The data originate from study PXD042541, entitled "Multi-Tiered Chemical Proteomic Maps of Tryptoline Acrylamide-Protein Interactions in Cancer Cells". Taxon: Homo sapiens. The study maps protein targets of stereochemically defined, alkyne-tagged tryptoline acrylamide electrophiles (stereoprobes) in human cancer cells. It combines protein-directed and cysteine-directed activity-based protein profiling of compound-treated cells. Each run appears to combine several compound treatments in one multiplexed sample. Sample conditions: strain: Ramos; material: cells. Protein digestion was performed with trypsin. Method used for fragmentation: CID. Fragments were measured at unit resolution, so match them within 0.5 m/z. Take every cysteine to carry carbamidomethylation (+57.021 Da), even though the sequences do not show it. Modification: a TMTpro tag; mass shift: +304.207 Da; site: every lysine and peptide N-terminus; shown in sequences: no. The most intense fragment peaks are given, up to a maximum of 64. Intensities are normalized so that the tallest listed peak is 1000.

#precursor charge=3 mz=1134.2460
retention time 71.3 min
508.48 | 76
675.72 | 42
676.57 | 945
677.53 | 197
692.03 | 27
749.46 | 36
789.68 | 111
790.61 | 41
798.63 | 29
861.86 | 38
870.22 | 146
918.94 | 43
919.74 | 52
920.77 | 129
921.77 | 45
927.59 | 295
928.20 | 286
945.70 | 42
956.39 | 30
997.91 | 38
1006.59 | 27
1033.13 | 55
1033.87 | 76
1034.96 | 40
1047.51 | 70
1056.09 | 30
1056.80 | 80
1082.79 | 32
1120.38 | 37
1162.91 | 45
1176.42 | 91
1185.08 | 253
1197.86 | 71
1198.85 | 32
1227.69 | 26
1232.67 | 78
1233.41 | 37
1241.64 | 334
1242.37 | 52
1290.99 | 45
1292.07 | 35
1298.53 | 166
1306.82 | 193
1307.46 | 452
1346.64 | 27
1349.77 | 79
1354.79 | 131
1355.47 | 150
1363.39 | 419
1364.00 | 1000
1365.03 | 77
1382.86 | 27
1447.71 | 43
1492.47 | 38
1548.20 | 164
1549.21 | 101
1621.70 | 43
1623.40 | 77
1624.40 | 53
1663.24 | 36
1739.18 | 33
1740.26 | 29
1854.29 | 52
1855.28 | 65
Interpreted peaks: y(2) = 508.48, y(4) = 676.57, y(5) = 789.68, y(6) = 920.77, y(7) = 1033.87, y(8) = 1162.91, y(9) = 1290.99, y(12) = 1548.20, b(6) = 798.63, b(7) = 945.70, b(8) = 1082.79, b(9) = 1197.86, b(11) = 1382.86, b(11)++ = 692.03, b(18)++ = 1006.59, b(19)++ = 1056.09, b(20)++ = 1120.38, b(23)++ = 1306.82, b(24)++ = 1363.39, b(16)++ or b(7)-H2O = 927.59, y(4) M+1 = 677.53, y(5) M+1 = 790.61, y(6) M+1 = 921.77, y(7) M+1 = 1034.96, b(9) M+1 = 1198.85, y(9) M+1 = 1292.07, y(12) M+1 = 1549.21
Shortlist: {"GGPPGQFHDNAN[Deamidated]GGQNGTVQEIMIPAGK": 0.60, "GGPPGQFHDNANGGQN[Deamidated]GTVQEIMIPAGK": 0.30}
Neutral mass: 3399.716 Da